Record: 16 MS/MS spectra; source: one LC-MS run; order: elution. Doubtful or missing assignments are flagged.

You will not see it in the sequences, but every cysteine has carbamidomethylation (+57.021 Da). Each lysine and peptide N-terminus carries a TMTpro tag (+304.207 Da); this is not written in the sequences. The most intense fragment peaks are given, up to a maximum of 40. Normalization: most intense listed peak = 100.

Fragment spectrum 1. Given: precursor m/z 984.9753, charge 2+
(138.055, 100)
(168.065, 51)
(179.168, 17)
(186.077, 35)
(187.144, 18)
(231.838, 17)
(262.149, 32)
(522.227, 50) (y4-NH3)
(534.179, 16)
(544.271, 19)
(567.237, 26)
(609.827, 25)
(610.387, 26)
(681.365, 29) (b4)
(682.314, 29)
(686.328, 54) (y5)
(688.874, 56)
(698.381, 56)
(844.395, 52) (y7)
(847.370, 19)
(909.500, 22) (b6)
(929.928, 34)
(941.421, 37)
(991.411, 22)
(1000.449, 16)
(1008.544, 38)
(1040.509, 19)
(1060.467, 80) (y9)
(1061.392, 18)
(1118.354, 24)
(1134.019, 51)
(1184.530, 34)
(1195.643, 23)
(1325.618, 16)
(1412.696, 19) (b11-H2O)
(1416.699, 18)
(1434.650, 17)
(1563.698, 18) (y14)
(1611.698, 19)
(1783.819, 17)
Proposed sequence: TSSTLDSEGTFNSYR
Estimated confidence: fairly high, 90%
Elemental formula: C77[13C]7H130N20[15N]2O32
Calculated mass: 1967.9397 Da
Precursor mass error: -1.9 ppm
From protein: TBC1 domain family member 5 (TBC1D5, Q92609)
Location: 42-56
Residues the ladder does not order: S2-T4, L5-D6, S7-E8, G9-T10, F11-R15

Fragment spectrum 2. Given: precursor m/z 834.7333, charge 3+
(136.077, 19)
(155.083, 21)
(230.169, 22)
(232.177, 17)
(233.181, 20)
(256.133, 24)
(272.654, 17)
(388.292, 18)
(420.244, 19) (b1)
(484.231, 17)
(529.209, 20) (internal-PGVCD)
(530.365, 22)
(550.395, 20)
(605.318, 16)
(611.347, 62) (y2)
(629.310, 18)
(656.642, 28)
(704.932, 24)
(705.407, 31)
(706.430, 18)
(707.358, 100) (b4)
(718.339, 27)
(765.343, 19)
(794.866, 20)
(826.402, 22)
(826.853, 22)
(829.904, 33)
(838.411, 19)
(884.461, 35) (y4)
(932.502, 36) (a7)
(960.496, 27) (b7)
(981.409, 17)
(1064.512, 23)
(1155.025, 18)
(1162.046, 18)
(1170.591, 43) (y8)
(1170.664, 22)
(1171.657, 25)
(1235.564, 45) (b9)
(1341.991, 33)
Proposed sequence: DGTEPGVCDPGTGACLCK
Estimated confidence: fairly high, 90%
Elemental formula: C90[13C]14H170N24[15N]4O36S3
Calculated mass: 2501.1846 Da
Precursor mass error: -2.6 ppm
From protein: Laminin subunit alpha-3 (LAMA3, Q16787)
Location: 1410-1427
Residues the ladder does not order: G2-E4, P5-V7, C8-D9, G11-A14, C15-L16, C17-K18

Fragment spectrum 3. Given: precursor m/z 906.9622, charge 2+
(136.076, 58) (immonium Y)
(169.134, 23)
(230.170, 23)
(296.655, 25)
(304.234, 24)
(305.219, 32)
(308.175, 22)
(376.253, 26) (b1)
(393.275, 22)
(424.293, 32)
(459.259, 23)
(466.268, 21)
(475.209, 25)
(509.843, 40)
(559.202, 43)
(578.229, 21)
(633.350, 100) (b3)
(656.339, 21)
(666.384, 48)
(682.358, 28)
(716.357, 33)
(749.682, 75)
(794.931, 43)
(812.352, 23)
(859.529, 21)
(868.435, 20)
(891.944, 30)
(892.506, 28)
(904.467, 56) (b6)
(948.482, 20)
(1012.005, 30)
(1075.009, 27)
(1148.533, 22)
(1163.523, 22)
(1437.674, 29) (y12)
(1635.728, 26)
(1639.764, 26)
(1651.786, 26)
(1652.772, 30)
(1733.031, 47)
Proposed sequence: AQEAEALYQACVR
Estimated confidence: fairly high, 90%
Elemental formula: C71[13C]7H126N20[15N]2O25S
Calculated mass: 1811.9161 Da
Precursor mass error: -3.4 ppm
From protein: GEM-interacting protein (GMIP, Q9P107)
Location: 264-276
Residues the ladder does not order: Q2-E3, A4-A6, L7-R13

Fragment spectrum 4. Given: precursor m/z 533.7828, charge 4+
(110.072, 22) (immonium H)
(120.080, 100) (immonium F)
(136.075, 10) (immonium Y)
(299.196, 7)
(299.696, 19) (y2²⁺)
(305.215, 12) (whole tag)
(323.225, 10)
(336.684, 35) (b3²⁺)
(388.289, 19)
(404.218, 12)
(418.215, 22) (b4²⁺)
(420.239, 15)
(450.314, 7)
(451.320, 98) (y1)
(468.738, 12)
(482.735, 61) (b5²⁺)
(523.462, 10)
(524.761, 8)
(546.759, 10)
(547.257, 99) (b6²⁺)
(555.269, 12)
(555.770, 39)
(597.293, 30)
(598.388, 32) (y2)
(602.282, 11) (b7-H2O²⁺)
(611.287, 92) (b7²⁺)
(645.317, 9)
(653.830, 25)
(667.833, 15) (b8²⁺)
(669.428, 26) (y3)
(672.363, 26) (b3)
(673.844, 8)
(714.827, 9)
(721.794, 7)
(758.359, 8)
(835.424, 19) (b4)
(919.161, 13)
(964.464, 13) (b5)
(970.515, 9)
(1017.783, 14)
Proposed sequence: TEHYEEQIEAFK
Estimated confidence: high, 99%
Elemental formula: C84[13C]14H148N18[15N]4O30
Calculated mass: 2131.1083 Da
Precursor mass error: -2.9 ppm
From protein: Complement component C9 (C9, P02748)
Location: 214-225
Residues the ladder does not order: T1-H3

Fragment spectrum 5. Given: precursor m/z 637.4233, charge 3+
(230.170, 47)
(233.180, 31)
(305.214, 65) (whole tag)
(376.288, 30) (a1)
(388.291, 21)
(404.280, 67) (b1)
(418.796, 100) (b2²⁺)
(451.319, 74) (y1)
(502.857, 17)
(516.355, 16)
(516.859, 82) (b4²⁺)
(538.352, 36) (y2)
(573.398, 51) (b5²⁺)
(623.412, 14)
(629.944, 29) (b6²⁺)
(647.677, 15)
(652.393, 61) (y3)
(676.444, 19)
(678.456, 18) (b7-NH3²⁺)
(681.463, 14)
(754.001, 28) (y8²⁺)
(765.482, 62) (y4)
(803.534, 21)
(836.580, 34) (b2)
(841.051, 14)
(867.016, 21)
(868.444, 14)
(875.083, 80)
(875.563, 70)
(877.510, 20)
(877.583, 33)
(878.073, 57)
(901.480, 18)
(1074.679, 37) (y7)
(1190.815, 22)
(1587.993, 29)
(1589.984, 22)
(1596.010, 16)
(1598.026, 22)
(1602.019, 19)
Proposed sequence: VKPVLLNSK
Estimated confidence: high, 99%
Elemental formula: C70[13C]21H159N15[15N]6O21
Calculated mass: 1909.2546 Da
Precursor mass error: -3.4 ppm
From protein: Epidermal growth factor receptor substrate 15 (EPS15, P42566)
Location: 151-159
Residues the ladder does not order: P3-V4

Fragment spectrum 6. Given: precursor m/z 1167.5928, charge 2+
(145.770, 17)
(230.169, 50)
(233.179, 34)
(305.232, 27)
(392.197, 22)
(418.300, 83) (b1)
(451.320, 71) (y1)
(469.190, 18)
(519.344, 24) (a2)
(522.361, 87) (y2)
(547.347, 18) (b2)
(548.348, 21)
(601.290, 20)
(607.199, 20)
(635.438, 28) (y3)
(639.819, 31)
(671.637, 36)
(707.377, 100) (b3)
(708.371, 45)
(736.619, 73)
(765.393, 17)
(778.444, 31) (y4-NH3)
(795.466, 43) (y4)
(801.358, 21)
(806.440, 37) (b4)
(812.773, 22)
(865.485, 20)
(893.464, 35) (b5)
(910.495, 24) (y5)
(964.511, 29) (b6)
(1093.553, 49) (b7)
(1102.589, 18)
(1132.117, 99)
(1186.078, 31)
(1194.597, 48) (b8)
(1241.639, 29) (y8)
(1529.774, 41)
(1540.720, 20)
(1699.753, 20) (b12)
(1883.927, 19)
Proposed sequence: IECVSAETTEDCIAK
Estimated confidence: high, 99%
Elemental formula: C85[13C]14H166N20[15N]4O35S2
Calculated mass: 2333.1740 Da
Precursor mass error: -1.3 ppm
From protein: Serotransferrin (TF, P02787)
Location: 385-399
Residues the ladder does not order: T9-E10

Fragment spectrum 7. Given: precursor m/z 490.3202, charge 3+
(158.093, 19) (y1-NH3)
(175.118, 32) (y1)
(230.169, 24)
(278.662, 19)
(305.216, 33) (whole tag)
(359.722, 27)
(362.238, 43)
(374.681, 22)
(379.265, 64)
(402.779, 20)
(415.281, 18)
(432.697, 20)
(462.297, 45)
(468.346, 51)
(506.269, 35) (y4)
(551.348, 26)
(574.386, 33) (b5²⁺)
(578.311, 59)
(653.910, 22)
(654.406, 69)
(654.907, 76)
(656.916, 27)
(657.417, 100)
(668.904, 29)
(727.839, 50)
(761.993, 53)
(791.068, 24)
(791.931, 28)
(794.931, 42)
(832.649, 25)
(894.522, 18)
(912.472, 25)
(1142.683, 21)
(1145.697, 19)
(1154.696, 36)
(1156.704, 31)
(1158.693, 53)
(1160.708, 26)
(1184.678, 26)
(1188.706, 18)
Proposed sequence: IKLPSFR
Estimated confidence: fairly high, 90%
Elemental formula: C57[13C]14H119N13[15N]4O15
Calculated mass: 1467.9423 Da
Precursor mass error: -2.4 ppm
From protein: Protein AHNAK2 (AHNAK2, Q8IVF2)
Location: 4958-4964
Residues the ladder does not order: I1-L3, P4-S5

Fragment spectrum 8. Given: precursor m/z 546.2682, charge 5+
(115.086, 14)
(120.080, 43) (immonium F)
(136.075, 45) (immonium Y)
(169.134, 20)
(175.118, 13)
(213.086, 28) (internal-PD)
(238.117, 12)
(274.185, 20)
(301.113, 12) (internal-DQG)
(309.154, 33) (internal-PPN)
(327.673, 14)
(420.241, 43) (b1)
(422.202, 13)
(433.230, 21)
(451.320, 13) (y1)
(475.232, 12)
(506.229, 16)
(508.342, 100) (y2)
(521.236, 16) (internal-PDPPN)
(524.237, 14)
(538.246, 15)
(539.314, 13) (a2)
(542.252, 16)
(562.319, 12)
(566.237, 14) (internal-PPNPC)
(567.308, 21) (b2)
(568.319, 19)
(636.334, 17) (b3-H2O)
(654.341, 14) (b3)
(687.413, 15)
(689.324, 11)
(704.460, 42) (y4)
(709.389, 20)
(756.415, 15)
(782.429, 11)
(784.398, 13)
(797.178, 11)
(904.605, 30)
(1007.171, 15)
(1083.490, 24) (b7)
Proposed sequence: DFSEDQGYPDPPNPCPVGK
Estimated confidence: fairly high, 90%
Elemental formula: C108[13C]14H181N25[15N]4O39S
Calculated mass: 2726.3143 Da
Precursor mass error: -3.6 ppm
From protein: Neuroendocrine protein 7B2 (SCG5, P05408)
Location: 106-124
Residues the ladder does not order: E4-G7, Y8-C15, P16-V17

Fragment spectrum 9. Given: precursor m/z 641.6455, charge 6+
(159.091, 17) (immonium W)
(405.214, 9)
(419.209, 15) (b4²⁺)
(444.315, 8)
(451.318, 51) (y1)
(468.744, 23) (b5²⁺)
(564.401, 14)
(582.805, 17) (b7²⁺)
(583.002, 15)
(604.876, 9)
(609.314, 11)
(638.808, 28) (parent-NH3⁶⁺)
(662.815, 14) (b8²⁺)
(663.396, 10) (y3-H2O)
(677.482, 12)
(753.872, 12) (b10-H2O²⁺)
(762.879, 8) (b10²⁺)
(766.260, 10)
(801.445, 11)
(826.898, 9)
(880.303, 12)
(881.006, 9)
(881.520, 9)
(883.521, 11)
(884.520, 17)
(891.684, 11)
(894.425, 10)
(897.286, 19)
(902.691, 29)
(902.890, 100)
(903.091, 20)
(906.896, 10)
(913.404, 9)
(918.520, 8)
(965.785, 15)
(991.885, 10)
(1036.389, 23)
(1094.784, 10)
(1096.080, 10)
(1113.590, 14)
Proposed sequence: EHEHVVECISWAPESSYSSISEATGSETK
Estimated confidence: low, 60%

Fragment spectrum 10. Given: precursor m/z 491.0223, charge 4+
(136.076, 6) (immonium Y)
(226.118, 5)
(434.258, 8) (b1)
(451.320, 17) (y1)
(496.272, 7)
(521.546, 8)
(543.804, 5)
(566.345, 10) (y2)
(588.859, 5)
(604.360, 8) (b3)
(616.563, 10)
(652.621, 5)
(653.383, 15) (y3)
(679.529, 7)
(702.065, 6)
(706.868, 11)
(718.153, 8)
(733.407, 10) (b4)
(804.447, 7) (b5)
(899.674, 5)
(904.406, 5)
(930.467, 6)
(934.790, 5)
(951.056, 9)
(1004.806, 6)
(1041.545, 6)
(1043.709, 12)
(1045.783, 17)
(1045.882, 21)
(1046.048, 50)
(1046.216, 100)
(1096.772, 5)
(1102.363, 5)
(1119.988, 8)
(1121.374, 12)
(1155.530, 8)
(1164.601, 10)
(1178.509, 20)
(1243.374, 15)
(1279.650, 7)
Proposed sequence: EVAEAYEVLSDK
Estimated confidence: high, 99%
Elemental formula: C75[13C]14H143N15[15N]4O29
Calculated mass: 1960.0650 Da
Precursor mass error: -2.5 ppm
From protein: DnaJ homolog subfamily B member 2 (DNAJB2, P25686)
Location: 48-59
Residues the ladder does not order: V2-A3, Y6-L9

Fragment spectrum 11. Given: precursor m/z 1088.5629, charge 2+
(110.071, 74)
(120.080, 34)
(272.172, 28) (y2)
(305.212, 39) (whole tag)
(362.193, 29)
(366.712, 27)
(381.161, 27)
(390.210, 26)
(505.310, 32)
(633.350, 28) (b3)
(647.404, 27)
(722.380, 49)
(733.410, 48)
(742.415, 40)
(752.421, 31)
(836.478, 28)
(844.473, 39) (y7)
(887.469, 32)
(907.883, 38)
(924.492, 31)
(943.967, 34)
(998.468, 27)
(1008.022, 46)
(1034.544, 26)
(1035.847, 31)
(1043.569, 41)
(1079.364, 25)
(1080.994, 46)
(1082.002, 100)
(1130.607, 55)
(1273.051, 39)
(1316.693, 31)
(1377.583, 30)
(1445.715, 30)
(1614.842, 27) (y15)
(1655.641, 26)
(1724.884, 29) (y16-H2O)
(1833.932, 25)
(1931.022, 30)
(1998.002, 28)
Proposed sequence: EQAVEGGEVELSCLVPR
Estimated confidence: fairly high, 90%
Elemental formula: C86[13C]7H155N23[15N]2O32S
Calculated mass: 2175.1166 Da
Precursor mass error: -2.5 ppm
From protein: Cell adhesion molecule 4 (CADM4, Q8NFZ8)
Location: 133-149
Residues the ladder does not order: E1-Q2, V4-E10, L11-V15, P16-R17

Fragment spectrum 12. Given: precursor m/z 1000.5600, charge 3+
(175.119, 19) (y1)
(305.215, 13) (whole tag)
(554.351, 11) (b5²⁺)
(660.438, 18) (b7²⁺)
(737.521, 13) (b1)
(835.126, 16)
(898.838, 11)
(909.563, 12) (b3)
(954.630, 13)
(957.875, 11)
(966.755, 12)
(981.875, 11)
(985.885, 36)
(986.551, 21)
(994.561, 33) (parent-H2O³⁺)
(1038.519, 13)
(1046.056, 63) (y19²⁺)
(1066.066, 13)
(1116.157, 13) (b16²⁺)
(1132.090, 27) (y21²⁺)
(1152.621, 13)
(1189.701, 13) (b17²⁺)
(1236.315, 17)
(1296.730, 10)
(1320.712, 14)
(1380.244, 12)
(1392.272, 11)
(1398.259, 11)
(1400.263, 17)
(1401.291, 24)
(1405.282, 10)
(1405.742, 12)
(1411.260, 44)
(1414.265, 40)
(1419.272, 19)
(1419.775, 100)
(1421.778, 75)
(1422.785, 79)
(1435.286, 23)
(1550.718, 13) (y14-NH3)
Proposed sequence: KGDVVIVLTGWRPGSGFTNTMR
Estimated confidence: fairly high, 90%
Elemental formula: C122[13C]14H221N33[15N]4O36S
Calculated mass: 2998.6672 Da
Precursor mass error: -3.0 ppm
From protein: Pyruvate kinase PKM (PKM, P14618)
Location: 505-526
Residues the ladder does not order: G2-D3, I6-V7, L8-G16, T18-M21

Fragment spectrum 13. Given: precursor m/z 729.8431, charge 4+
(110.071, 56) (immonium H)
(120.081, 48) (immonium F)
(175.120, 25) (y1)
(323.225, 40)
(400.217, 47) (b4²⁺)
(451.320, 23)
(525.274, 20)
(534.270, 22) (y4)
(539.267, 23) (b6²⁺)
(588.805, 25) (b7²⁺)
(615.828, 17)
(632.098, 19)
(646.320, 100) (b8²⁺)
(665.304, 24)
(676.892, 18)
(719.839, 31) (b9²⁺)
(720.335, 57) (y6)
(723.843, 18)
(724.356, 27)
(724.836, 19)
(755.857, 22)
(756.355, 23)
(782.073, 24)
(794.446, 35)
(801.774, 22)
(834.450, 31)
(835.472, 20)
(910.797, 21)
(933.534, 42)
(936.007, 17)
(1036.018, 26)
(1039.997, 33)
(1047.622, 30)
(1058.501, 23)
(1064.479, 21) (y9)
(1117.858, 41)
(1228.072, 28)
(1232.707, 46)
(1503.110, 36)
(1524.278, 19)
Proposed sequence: ELHDMFVDM[+15.9949]AMLVESQGEMIDR
Estimated confidence: medium, 80%
Other candidates: ELHDMFVDMAM[+15.9949]LVESQGEMIDR - very low, 10%
From protein: Syntaxin-1B (STX1B, P61266)
Location: 210-231

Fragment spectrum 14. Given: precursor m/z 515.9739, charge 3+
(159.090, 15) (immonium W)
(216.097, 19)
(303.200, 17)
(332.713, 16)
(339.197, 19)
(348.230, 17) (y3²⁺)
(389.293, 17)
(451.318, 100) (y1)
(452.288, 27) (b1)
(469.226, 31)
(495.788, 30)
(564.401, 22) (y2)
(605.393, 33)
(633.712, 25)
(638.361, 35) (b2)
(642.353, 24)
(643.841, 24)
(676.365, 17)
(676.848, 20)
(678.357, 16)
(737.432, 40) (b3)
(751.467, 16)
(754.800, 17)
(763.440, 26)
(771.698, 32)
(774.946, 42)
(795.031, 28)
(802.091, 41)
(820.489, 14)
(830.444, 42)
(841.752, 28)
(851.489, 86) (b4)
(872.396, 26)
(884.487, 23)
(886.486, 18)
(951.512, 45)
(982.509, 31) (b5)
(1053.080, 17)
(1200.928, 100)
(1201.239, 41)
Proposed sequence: FWVNMIK
Estimated confidence: high, 98%
Elemental formula: C62[13C]14H118N12[15N]4O15S
Calculated mass: 1544.9034 Da
Precursor mass error: -2.3 ppm
From protein: Plexin-A4 (PLXNA4, Q9HCM2)
Location: 1747-1753
Residues the ladder does not order: none

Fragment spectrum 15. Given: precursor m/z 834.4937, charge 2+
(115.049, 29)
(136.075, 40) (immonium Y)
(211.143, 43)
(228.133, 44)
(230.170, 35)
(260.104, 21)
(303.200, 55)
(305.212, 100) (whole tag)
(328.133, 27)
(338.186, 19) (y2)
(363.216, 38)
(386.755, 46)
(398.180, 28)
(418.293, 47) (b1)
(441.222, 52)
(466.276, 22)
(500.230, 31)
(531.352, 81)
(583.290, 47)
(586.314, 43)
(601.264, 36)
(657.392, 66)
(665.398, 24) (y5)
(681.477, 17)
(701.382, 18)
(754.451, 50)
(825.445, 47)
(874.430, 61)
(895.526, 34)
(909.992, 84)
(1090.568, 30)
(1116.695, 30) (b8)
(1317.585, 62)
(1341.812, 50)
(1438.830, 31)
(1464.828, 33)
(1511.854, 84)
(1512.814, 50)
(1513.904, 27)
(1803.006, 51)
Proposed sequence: IVGAMVQIITYR
Estimated confidence: fairly high, 90%
Elemental formula: C70[13C]7H131N17[15N]2O19S
Calculated mass: 1666.9765 Da
Precursor mass error: -2.2 ppm
From protein: Myeloperoxidase (MPO, P05164)
Location: 449-460
Residues the ladder does not order: V2-Q7, I9-T10, Y11-R12

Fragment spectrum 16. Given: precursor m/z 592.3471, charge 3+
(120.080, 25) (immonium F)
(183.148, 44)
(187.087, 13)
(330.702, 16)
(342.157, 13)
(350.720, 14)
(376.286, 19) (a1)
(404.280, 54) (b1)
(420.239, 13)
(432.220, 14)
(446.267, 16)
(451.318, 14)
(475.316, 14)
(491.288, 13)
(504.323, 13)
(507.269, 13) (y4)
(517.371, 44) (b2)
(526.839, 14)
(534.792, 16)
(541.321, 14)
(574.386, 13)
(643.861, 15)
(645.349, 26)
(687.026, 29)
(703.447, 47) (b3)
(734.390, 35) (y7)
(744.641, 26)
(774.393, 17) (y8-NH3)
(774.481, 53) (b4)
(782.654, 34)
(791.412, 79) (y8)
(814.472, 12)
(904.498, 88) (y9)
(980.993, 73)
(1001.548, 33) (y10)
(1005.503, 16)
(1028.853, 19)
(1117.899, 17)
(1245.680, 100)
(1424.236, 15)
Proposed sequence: VIWAPLGGGIFGQR
Estimated confidence: high, 99%
Elemental formula: C78[13C]7H132N20[15N]2O19
Calculated mass: 1774.0215 Da
Precursor mass error: -1.1 ppm
From protein: Rho GTPase-activating protein 22 (ARHGAP22, Q7Z5H3)
Location: 143-156
Residues the ladder does not order: G8-I10, F11-R14

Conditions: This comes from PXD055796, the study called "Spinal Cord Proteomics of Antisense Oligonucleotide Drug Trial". The sample was obtained from Homo sapiens. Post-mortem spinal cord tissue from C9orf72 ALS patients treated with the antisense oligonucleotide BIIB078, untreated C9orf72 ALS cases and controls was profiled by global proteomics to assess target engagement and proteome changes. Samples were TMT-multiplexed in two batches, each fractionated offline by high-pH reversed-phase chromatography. The sample: run type: fraction series; material: spinal cord tissue; extract: high-pH reversed-phase peptide fraction; fraction: 54. The peptides result from digestion with trypsin. Note that the data were acquired on Orbitrap Astral with HCD fragmentation.